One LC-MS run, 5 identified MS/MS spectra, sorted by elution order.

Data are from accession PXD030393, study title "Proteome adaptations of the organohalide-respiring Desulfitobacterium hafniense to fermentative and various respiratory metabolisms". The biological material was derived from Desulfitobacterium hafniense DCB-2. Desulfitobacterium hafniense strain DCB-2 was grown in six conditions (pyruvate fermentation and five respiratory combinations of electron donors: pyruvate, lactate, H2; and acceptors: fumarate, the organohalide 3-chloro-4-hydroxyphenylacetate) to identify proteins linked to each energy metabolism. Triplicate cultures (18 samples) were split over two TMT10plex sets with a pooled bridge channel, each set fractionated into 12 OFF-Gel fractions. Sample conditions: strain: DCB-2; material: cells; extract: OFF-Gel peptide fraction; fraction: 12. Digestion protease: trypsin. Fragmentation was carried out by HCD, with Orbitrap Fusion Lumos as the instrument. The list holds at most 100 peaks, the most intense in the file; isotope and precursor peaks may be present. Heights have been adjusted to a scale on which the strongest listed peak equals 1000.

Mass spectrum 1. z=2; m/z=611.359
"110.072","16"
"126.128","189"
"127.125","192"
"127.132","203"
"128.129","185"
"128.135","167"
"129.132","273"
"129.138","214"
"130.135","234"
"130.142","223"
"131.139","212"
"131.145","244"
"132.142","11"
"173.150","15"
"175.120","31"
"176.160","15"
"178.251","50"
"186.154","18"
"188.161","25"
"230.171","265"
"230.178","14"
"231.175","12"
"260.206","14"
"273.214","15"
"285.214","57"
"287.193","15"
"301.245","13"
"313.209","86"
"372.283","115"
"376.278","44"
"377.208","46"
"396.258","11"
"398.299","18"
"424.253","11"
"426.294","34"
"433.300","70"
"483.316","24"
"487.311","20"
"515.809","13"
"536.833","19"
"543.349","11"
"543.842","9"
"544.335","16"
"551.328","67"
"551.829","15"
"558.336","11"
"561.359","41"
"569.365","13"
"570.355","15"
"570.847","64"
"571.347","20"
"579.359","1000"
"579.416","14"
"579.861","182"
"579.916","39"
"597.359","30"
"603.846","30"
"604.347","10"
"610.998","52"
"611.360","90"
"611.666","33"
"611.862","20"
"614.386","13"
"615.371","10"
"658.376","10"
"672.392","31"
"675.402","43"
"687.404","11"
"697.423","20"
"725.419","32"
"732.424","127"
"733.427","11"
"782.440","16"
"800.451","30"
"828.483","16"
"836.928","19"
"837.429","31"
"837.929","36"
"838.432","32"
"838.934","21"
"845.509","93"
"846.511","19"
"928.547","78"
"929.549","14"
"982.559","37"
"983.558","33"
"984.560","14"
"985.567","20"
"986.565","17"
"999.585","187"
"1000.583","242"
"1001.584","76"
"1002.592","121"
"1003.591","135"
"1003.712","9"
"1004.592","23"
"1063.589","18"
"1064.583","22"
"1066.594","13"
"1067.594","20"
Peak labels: 376.28 y1; 433.30 y2; 561.36 y3; 675.40 y4; 732.42 y5; 845.51 y6; 377.21 b1; 543.35 y3-H2O; 544.34 y3-NH3; 658.38 y4-NH3; 828.48 y6-NH3; 426.29 b2-CH4SO; 483.32 b3-CH4SO; 597.36 b4-CH4SO; 725.42 b5-CH4SO; 782.44 b6-CH4SO; 579.36 precursor-CH4SO^2; 611.36 precursor^2; 230.17 intact tag; 126.13 reporter ion; 127.13 reporter ion; 127.13 reporter ion; 128.13 reporter ion; 128.14 reporter ion; 129.13 reporter ion; 129.14 reporter ion; 130.14 reporter ion; 130.14 reporter ion; 131.14 reporter ion; 131.15 reporter ion; 132.14 reporter ion M+1; 231.18 intact tag M+1; 579.86 precursor-CH4SO^2 M+1; 611.86 precursor^2 M+1; 733.43 y5 M+1; 846.51 y6 M+1
Match: [TMT6plex]-M[Oxidation]IGNQGK[TMT6plex] (very likely, 90%)
Molecular formula: C46[13C]8H94N12[15N]2O15S
Theoretical neutral mass: 1220.6953 Da
Backbone bonds with an ion: 6 of 6
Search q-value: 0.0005
Source protein: ATP-dependent DNA helicase RecG (Dhaf_3834, B8FS62)
Residues: 1-7
Precursor neutral mass: 1220.703 Da

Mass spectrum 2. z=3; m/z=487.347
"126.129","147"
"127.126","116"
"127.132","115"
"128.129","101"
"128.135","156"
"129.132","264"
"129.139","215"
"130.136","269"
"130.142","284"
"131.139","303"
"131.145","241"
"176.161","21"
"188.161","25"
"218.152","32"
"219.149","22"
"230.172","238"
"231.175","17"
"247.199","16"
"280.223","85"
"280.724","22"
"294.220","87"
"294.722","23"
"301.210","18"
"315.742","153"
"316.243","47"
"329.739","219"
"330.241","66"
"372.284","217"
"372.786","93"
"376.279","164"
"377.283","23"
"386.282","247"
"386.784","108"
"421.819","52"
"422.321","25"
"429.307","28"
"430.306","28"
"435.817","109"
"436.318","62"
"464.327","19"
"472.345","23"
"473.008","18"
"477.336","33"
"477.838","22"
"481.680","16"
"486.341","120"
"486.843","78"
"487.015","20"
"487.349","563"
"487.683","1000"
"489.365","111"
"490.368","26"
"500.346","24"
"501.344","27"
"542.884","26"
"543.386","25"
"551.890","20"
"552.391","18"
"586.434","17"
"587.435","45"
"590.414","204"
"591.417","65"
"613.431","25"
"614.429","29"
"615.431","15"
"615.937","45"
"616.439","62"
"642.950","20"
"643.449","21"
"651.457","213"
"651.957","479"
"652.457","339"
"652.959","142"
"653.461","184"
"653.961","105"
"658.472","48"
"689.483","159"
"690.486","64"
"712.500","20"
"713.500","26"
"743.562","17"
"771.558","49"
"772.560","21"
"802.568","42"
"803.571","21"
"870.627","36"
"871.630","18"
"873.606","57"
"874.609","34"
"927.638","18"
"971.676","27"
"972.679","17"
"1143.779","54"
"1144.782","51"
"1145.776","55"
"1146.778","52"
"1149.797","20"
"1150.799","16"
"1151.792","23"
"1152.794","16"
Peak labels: 376.28 y1; 489.37 y2; 590.41 y3; 689.48 y4; 802.57 y5; 873.61 y6; 587.44 b1; 294.22 b1^2; 658.47 b2; 329.74 b2^2; 771.56 b3; 386.28 b3^2; 870.63 b4; 435.82 b4^2; 971.68 b5; 542.88 b6^2; 477.34 b5-H2O^2; 743.56 a3; 487.35 precursor^3; 230.17 intact tag; 126.13 reporter ion; 127.13 reporter ion; 127.13 reporter ion; 128.13 reporter ion; 128.14 reporter ion; 129.13 reporter ion; 129.14 reporter ion; 130.14 reporter ion; 130.14 reporter ion; 131.14 reporter ion; 131.15 reporter ion; 231.18 intact tag M+1; 294.72 b1^2 M+1; 330.24 b2^2 M+1; 377.28 y1 M+1; 386.78 b3^2 M+1; 436.32 b4^2 M+1; 477.84 b5-H2O^2 M+1; 487.68 precursor^3 M+1; 490.37 y2 M+1; 543.39 b6^2 M+1; 591.42 y3 M+1; 690.49 y4 M+1; 772.56 b3 M+1; 803.57 y5 M+1; 871.63 b4 M+1; 874.61 y6 M+1; 972.68 b5 M+1
Match: [TMT6plex]-K[TMT6plex]AIVTLK[TMT6plex] (near certain, 99%)
Molecular formula: C60[13C]12H129N12[15N]3O15
Theoretical neutral mass: 1459.0106 Da
Backbone bonds with an ion: 6 of 6
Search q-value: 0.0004
Source protein: Large ribosomal subunit protein uL23 (rplW, B8G1W8)
Residues: 78-84
Precursor neutral mass: 1459.019 Da

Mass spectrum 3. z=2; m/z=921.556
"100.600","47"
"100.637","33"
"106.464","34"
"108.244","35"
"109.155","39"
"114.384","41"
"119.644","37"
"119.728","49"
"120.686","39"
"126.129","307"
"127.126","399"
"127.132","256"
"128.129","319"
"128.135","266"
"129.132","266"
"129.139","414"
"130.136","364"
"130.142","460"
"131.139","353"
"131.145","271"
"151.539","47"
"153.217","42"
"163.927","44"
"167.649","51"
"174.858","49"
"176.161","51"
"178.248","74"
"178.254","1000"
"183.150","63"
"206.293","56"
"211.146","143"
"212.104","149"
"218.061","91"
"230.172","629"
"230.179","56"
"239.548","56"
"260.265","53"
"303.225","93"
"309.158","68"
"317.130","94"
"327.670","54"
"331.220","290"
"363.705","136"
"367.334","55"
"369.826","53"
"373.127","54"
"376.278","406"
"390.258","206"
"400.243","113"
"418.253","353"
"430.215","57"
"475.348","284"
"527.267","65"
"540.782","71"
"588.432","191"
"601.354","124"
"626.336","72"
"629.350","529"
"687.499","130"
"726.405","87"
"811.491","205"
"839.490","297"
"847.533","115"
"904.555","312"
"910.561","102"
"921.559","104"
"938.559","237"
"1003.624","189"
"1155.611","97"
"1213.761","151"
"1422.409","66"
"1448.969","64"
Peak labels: 376.28 y1; 475.35 y2; 588.43 y3; 687.50 y4; 847.53 y5; 904.56 y6; 1003.62 y7; 1213.76 y9; 331.22 b1; 418.25 b2; 629.35 b4; 726.41 b5; 839.49 b6; 938.56 b7; 1155.61 b9; 400.24 b2-H2O; 303.23 a1; 390.26 a2; 601.35 a4; 811.49 a6; 910.56 a7; 921.56 precursor^2; 183.15 int. PL-CO; 211.15 int. PL; 212.10 int. PN; 218.06 int. GC[Carbamidomethyl]; 309.16 int. PNP; 317.13 int. VGC[Carbamidomethyl]; 430.22 int. LVGC[Carbamidomethyl]; 527.27 int. PLVGC[Carbamidomethyl]; 626.34 int. PLVGC[Carbamidomethyl]V; 230.17 intact tag; 126.13 reporter ion; 127.13 reporter ion; 127.13 reporter ion; 128.13 reporter ion; 128.14 reporter ion; 129.13 reporter ion; 129.14 reporter ion; 130.14 reporter ion; 130.14 reporter ion; 131.14 reporter ion; 131.15 reporter ion
Match: [TMT6plex]-TSPNPLVGC[Carbamidomethyl]VIVK[TMT6plex] (near certain, 99%)
Molecular formula: C77[13C]8H146N18[15N]2O22S
Theoretical neutral mass: 1841.0850 Da
Backbone bonds with an ion: 11 of 12
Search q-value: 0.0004
Source protein: Riboflavin biosynthesis protein RibD (Dhaf_2808, B8FXB3)
Residues: 22-34
Precursor neutral mass: 1841.097 Da

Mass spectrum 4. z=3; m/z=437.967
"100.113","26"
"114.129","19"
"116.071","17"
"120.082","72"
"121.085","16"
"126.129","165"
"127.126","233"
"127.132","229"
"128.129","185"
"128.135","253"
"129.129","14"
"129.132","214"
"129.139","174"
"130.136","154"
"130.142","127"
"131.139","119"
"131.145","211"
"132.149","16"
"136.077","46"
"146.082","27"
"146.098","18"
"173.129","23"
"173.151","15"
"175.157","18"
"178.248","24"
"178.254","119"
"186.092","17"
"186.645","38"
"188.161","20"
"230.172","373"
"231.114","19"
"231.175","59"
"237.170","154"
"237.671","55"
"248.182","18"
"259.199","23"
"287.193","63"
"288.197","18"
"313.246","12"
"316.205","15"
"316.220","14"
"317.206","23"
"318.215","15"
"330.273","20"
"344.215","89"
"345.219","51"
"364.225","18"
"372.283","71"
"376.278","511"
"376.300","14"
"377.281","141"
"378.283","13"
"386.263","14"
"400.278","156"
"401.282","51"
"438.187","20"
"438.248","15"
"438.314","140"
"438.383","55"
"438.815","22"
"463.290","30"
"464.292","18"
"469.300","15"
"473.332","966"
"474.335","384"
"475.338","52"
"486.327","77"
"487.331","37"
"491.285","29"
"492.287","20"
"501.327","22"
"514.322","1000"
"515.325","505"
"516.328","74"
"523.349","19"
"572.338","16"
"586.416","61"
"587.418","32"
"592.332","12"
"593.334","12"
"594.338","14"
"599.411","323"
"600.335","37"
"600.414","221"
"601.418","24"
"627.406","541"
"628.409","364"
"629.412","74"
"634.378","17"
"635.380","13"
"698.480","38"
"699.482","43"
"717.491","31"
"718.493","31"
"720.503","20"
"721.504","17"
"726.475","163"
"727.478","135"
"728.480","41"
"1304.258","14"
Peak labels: 376.28 y1; 473.33 y2; 237.17 y2^2; 586.42 y3; 287.19 b1; 400.28 b2; 514.32 b3; 627.41 b4; 726.48 b5; 259.20 a1; 372.28 a2; 486.33 a3; 599.41 a4; 698.48 a5; 230.17 intact tag; 126.13 reporter ion; 127.13 reporter ion; 127.13 reporter ion; 128.13 reporter ion; 128.14 reporter ion; 129.13 reporter ion; 129.13 reporter ion; 129.14 reporter ion; 130.14 reporter ion; 130.14 reporter ion; 131.14 reporter ion; 131.15 reporter ion; 132.15 reporter ion M+1; 231.18 intact tag M+1; 237.67 y2^2 M+1; 288.20 b1 M+1; 377.28 y1 M+1; 378.28 y1 M+2; 401.28 b2 M+1; 474.34 y2 M+1; 475.34 y2 M+2; 487.33 a3 M+1; 515.33 b3 M+1; 516.33 b3 M+2; 587.42 y3 M+1; 600.41 a4 M+1; 601.42 a4 M+2; 628.41 b4 M+1; 629.41 b4 M+2; 727.48 b5 M+1; 728.48 b5 M+2
Match: [TMT6plex]-GINIVIPK[TMT6plex] (near certain, 99%)
Molecular formula: C56[13C]8H112N12[15N]2O14
Theoretical neutral mass: 1310.8692 Da
Backbone bonds with an ion: 7 of 7
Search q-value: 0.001
Source protein: ABC transporter ATP-binding protein (Dhaf_2604, B8FVC2)
Residues: 29-36
Precursor neutral mass: 1310.879 Da

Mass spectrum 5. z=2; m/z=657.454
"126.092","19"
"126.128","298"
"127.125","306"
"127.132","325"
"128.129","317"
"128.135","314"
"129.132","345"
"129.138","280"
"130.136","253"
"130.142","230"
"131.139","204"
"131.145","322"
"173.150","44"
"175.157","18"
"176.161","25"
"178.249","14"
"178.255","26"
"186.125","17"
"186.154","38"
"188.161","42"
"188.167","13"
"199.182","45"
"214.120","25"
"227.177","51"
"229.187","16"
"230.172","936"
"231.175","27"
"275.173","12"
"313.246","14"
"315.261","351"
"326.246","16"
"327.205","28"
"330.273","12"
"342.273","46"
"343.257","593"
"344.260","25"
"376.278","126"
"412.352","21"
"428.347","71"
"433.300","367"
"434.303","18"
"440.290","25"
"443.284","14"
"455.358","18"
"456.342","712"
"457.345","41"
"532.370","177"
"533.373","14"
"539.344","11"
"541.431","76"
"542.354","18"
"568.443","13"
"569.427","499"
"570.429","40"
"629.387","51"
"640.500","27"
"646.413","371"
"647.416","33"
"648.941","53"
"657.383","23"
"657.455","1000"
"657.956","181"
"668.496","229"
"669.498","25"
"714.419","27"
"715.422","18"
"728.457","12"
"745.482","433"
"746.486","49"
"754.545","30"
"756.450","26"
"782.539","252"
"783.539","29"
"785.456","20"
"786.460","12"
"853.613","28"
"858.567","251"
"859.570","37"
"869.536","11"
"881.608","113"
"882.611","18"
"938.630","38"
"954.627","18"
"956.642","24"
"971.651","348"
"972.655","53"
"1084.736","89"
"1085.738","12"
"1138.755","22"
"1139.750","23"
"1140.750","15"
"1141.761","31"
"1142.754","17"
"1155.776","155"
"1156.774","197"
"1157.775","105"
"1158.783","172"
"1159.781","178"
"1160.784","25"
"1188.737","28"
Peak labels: 376.28 y1; 433.30 y2; 532.37 y3; 646.41 y4; 745.48 y5; 858.57 y6; 971.65 y7; 343.26 b1; 456.34 b2; 569.43 b3; 668.50 b4; 782.54 b5; 881.61 b6; 938.63 b7; 629.39 y4-NH3; 728.46 y5-NH3; 954.63 y7-NH3; 315.26 a1; 428.35 a2; 541.43 a3; 640.50 a4; 754.55 a5; 853.61 a6; 648.94 precursor-NH3^2; 657.46 precursor^2; 186.13 int. VN-CO; 199.18 int. LI-CO; 214.12 int. VN; 227.18 int. LI; 326.25 int. LIV; 327.21 int. IVN; 440.29 int. LIVN; 230.17 intact tag; 126.13 reporter ion; 127.13 reporter ion; 127.13 reporter ion; 128.13 reporter ion; 128.14 reporter ion; 129.13 reporter ion; 129.14 reporter ion; 130.14 reporter ion; 130.14 reporter ion; 131.14 reporter ion; 131.15 reporter ion; 231.18 intact tag M+1; 344.26 b1 M+1; 434.30 y2 M+1; 457.35 b2 M+1; 533.37 y3 M+1; 570.43 b3 M+1; 647.42 y4 M+1; 657.96 precursor^2 M+1; 669.50 b4 M+1; 746.49 y5 M+1; 783.54 b5 M+1; 859.57 y6 M+1; 882.61 b6 M+1; 972.66 y7 M+1
Match: [TMT6plex]-ILIVNVGK[TMT6plex] (near certain, 99%)
Molecular formula: C56[13C]8H114N12[15N]2O14
Theoretical neutral mass: 1312.8848 Da
Backbone bonds with an ion: 7 of 7
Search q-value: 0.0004
Source protein: Putative ATP-dependent helicase (Dhaf_4009, B8FT03)
Residues: 63-70
Precursor neutral mass: 1312.893 Da